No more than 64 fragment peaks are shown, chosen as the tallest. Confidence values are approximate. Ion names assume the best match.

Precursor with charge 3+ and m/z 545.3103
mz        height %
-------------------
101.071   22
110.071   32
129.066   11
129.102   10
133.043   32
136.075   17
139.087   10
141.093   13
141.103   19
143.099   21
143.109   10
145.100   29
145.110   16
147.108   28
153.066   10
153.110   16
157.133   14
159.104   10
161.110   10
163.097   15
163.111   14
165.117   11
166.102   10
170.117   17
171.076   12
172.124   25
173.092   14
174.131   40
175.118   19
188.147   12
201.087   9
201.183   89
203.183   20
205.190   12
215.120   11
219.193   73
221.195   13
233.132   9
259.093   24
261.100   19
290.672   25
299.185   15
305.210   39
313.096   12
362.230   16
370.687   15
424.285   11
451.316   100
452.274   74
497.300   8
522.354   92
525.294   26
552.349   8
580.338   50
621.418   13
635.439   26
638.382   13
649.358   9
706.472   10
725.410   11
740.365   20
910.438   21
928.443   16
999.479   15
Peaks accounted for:
451.32 → y1 +K[+304.2054]
522.35 → y2 +A
635.44 → y3 +I
706.47 → y4 +A
452.27 → b1 +[+304.2054]-F
580.34 → b2 +Q
740.37 → b3 +C[+57.0215]
928.44 → b5 +ST
999.48 → b6 +A
910.44 → b5-H2O
424.29 → a1
552.35 → a2
101.07 → Imm-Q
133.04 → Imm-C(cam)
305.21 → whole tag
Proposed peptide: [+304.2054]-FQC[+57.0215]STAIAK[+304.2054] (very high)
Calculated mass: 1632.9119 Da; Mass error: -1.7 ppm; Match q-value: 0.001; Neutral mass: 1632.909 Da; Order not fixed by the main ion series: S4-T5

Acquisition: This one is from Prorocentrum donghaiense. The sample: material: cells; medium: K medium in filtered seawater (30 psu); itraq mix: 19, 22, 25 and 28 °C, two biological replicates each. Digestion enzyme: trypsin. Precursors were fragmented using HCD; instrument: Q Exactive.